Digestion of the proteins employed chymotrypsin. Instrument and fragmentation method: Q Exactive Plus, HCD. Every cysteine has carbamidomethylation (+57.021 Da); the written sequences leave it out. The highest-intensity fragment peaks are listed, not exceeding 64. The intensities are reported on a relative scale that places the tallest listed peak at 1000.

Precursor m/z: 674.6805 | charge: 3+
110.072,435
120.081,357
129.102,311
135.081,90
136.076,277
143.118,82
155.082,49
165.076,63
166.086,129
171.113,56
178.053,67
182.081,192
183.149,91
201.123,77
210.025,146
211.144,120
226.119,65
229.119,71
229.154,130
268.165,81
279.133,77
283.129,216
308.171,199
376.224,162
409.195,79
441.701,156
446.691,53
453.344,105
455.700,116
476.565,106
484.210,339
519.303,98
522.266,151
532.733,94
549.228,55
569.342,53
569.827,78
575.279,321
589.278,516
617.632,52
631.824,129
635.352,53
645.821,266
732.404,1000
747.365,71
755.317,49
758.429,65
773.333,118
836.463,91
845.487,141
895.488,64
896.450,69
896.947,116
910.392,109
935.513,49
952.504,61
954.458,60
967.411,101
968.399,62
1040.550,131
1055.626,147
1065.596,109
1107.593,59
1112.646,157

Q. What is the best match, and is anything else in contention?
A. RHDGYGSHGPLLPLPSRY
Est. probability: 0.99
Other contenders: none

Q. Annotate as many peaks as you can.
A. 182.081: y1, 522.266: y4, 635.352: y5, 732.404: y6, 845.487: y7, 1055.626: y9, 1112.646: y10, 409.195: b3, 773.333: b7, 910.392: b8, 455.700: b8^2, 967.411: b9, 484.210: b9^2, 532.733: b10^2, 589.278: b11^2, 645.821: b12^2, 755.317: b7-H2O, 446.691: b8-H2O^2, 155.082: internal GP, 183.149: internal PL-CO, 211.144: internal PL, 268.165: internal GPL, 110.072: immonium H, 136.076: immonium Y

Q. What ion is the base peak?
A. That's y6 at m/z 732.404, in other words the last 6 residues (PLPSRY), charge 1+.

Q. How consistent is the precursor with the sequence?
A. From the calculated m/z, 674.6817, an error of -1.7 ppm follows.

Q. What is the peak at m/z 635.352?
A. m/z 635.352 is due to y5, that is, the last 5 residues (LPSRY), charge 1+.